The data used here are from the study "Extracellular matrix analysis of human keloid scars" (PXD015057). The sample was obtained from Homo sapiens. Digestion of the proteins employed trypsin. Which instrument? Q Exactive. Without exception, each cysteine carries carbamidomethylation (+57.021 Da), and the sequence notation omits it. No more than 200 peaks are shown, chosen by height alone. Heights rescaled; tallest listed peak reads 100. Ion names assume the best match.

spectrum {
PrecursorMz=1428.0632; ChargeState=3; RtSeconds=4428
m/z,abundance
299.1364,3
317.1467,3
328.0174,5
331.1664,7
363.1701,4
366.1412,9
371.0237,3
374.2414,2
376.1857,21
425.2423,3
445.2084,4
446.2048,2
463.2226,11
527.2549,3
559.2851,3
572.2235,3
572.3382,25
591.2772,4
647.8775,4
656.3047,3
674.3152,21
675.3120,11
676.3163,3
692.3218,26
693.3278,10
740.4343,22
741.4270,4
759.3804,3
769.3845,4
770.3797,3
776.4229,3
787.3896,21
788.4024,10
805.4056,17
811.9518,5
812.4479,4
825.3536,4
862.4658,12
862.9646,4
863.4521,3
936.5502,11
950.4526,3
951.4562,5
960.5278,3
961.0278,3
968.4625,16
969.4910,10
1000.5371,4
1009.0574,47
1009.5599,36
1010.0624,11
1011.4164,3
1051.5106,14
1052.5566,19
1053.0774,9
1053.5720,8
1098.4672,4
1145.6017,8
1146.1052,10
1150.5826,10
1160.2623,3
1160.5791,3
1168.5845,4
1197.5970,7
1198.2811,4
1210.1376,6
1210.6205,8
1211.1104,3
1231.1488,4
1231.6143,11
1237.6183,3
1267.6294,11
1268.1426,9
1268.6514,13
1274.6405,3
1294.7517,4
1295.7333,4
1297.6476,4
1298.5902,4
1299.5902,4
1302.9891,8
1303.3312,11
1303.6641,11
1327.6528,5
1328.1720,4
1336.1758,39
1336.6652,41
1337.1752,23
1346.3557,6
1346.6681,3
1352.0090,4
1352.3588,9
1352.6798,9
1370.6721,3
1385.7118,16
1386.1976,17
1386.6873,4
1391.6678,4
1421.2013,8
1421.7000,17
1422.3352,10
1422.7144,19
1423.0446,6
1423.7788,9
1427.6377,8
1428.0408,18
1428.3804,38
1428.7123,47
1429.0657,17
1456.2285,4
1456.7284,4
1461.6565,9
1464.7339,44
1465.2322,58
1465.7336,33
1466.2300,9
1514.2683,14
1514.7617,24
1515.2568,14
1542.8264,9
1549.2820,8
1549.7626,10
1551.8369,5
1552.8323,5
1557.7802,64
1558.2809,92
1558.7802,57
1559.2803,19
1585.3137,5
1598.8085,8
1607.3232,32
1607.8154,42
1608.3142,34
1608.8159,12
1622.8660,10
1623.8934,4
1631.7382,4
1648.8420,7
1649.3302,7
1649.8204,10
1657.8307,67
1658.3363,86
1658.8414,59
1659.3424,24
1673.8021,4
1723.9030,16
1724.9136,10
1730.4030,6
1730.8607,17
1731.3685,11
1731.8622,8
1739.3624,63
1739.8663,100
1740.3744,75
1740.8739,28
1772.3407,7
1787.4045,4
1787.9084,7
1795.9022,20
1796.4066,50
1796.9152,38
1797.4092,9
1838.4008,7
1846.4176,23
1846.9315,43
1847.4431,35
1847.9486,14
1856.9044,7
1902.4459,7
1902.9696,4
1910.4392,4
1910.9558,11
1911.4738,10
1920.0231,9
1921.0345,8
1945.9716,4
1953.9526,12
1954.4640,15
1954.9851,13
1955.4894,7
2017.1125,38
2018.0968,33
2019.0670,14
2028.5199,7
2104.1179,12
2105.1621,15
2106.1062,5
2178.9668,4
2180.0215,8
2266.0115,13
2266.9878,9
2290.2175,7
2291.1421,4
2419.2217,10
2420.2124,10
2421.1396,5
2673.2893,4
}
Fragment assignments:
1739.8663	y33^2+ M+1
1558.2809	y30^2+ M+1
1658.3363	y32^2+ M+1
1740.3744	y33^2+ M+2
1657.8307	y32^2+
1557.7802	y30^2+
1739.3624	y33^2+
1658.8414	y32^2+ M+2
1465.2322	y28^2+ M+1
1558.7802	y30^2+ M+2
1796.4066	y34^2+ M+1
1428.7123	precursor^3+ M+2
1009.0574	y19^2+
1464.7339	y28^2+
1846.9315	y35^2+ M+1
1607.8154	y31^2+ M+1
1336.1758	y25^2+
1428.3804	precursor^3+ M+1
2017.1125	y19
1796.9152	y34^2+ M+2
1009.5599	y19^2+ M+1
1847.4431	y35^2+ M+2
1608.3142	y31^2+ M+2
1465.7336	y28^2+ M+2
1607.3232	y31^2+
1740.8739	y33^2+ M+3
692.3218	b6
572.3382	y5
1514.7617	y29^2+ M+1
1659.3424	y32^2+ M+3
1846.4176	y35^2+
740.4343	y7
674.3152	b6-H2O
376.1857	b3
787.3896	b7-H2O
1795.9022	y34^2+
1559.2803	y30^2+ M+3
1052.5566	y20^2+
1428.0408	precursor^3+
805.4056	b7
1421.7000	b27-NH3^2+
1730.8607	b16-H2O
1385.7118	y26^2+
1723.9030	y16
968.4625	b8
1954.4640	y37^2+ M+1
1051.5106	b9-H2O
1514.2683	y29^2+
1847.9486	y35^2+ M+3
1515.2568	y29^2+ M+2
2266.0115	b21
862.4658	y16^2+
2104.1179	y20
1608.8159	y31^2+ M+3
1953.9526	y37^2+
936.5502	y9
1910.9558	y36^2+ M+1
1303.3312	y37^3+ M+1
1010.0624	y19^2+ M+2
1303.6641	y37^3+ M+2
463.2226	b4
1267.6294	y24^2+
1150.5826	b10-H2O
2419.2217	y23
1911.4738	y36^2+ M+2
1649.8204	y32-H2O^2+ M+2
1724.9136	y16 M+1
1622.8660	y15
693.3278	b6 M+1
2420.2124	y23 M+1
1146.1052	y22^2+ M+1
1466.2300	y28^2+ M+3
1797.4092	y34^2+ M+3
1423.7788	y13
1920.0231	y18
1145.6017	y22^2+
1302.9891	y37^3+
1421.2013	y27^2+
1549.2820	y30-NH3^2+
1731.8622	b16-H2O M+1
1598.8085	y31-NH3^2+
1921.0345	y18 M+1
1649.3302	y32-H2O^2+ M+1
1648.8420	y32-H2O^2+
2290.2175	y22
1787.9084	y34-NH3^2+ M+1
1210.1376	y23^2+
1730.4030	y33-H2O^2+
951.4562	b8-NH3
811.9518	y15^2+
1327.6528	y25-NH3^2+
1551.8369	y14
1552.8323	y14 M+1
445.2084	b4-H2O
1000.5371	y19-NH3^2+
1910.4392	y36^2+
1352.0090	y38^3+
591.2772	b5
862.9646	y16^2+ M+1
1945.9716	b37-H2O^2+
1456.2285	y28-NH3^2+
1294.7517	y12
647.8775	y12^2+
1456.7284	y28-NH3^2+ M+1
2178.9668	b20
1787.4045	y34-NH3^2+
812.4479	y15^2+ M+1
1673.8021	b31^2+
1168.5845	b10
299.1364	int. SQT-H2O
1237.6183	b11-H2O
960.5278	y18^2+
950.4526	b8-H2O
776.4229	y14^2+
961.0278	y18^2+ M+1
317.1467	int. SQT
374.2414	y3
Top candidate: DLFSQTLYTVSVSAVHDEGESPPVTAQETTRPVPAPTNLK
Assignment confidence: 90%
Also possible: none close
Theoretical neutral mass: 4281.1441 Da
Explained intensity: 79%
Backbone bonds with an ion: 29 of 39
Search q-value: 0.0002
From protein: Collagen alpha-1(XII) chain (COL12A1, Q99715)
Species: Homo sapiens
Order taken from the database: D1-L2, G19-E20, P23-V24, T29-R31, P32-V33, P34-A35, P36-T37, N38-K40